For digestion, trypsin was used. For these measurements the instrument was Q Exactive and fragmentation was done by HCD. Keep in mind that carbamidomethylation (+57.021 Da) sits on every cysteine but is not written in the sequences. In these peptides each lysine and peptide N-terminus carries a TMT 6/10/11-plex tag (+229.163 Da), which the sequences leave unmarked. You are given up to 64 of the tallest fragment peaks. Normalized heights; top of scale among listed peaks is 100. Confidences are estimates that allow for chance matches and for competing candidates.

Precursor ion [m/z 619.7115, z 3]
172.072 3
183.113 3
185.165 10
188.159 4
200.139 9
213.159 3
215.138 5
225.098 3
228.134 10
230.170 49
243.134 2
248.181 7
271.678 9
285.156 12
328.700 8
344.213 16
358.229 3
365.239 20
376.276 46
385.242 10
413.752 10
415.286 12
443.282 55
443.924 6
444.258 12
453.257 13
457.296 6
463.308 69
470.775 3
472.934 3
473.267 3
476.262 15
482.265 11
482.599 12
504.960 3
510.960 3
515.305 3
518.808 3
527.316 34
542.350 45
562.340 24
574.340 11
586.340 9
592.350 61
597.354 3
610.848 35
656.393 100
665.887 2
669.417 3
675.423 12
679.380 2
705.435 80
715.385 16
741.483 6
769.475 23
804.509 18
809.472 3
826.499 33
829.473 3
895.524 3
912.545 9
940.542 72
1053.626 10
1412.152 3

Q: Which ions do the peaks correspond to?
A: int(GN) 172.072 | int(LV-CO) 185.165 | int(NL-CO) 200.139 | int(LV) 213.159 | int(IE-CO) 215.138 | int(NL) 228.134 | intact tag 230.170 | int(IE) 243.134 | int(NLG) 285.156 | b1 344.213 | y1 376.276 | a2 415.286 | b2 443.282 | y2 463.308 | b3 542.350 | y3-H2O 574.340 | y3 592.350 | b4 656.393 | y4 705.435 | a5 741.483 | b5 769.475 | y5 804.509 | b6-NH3 809.472 | b6 826.499 | a7 912.545 | b7 940.542 | b8 1053.626

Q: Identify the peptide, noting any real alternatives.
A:
* NVVNLGNLVIESK	very strong, 99%

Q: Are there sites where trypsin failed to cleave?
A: The peptide contains none.